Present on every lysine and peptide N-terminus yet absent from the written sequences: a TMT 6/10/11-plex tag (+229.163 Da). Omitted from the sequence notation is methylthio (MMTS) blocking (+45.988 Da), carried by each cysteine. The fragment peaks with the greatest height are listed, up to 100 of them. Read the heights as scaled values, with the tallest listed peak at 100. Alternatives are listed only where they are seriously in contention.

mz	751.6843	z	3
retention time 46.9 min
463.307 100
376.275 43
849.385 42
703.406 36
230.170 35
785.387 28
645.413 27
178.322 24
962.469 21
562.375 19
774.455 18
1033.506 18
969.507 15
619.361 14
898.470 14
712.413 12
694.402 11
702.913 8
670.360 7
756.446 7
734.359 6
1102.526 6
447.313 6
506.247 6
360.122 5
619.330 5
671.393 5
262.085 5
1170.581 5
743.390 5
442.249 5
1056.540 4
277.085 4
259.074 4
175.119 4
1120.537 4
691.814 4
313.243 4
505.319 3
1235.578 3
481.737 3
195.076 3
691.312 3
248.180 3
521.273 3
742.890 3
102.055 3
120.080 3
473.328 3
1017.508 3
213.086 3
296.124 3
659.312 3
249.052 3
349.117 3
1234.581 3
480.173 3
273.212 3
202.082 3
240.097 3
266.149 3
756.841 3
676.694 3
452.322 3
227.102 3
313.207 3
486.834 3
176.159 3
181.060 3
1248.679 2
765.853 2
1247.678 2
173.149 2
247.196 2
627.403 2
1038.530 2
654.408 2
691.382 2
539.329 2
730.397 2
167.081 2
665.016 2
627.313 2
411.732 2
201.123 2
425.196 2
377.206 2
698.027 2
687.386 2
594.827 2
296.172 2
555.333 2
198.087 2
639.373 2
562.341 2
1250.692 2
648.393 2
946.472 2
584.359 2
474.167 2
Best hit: M(ox)EIDDLASNM(ox)ET(ph)VSK [99%]
Elemental formula: C84[13C]8H156N19[15N]2O37PS2 | Intensity explained: 63% | Source protein: Myosin-4 (Myh4, Q5SX39) | Taxon: Mus musculus
Labelled peaks: 463.307 [y2], 376.275 [y1], 849.385 [b5], 230.170 [tag ion], 785.387 [b5-CH4SO], 645.413 [y4-H3PO4], 962.469 [b6], 562.375 [y3], 774.455 [y5-H3PO4], 1033.506 [b7], 969.507 [b7-CH4SO], 898.470 [b6-CH4SO], 670.360 [b4-CH4SO], 734.359 [b4], 1102.526 [b8-H2O], 506.247 [b2], 619.330 [b3], 262.085 [internal NM(ox)], 1170.581 [b9-CH4SO], 743.390 [y4], 442.249 [b2-CH4SO], 1056.540 [b8-CH4SO], 277.085 [internal M(ox)E], 259.074 [internal M(ox)E-H2O], 1120.537 [b8], 1235.578 [b9 13C], 102.055 [imm(E)], 349.117 [internal SNM(ox)], 1234.581 [b9], 202.082 [internal SN], 377.206 [b1], 555.333 [b3-CH4SO]

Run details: The sample under study is from Mus musculus. The sample: strain: C57BL/6J; material: quadriceps muscle; extract: TiO2 phosphopeptide enrichment (acetyl-lysine flow-through); sex: female; mixed groups: young, aged, aged + Corylin, pooled reference. Peptides were generated by digestion with trypsin. For these measurements the instrument was Orbitrap Fusion Lumos.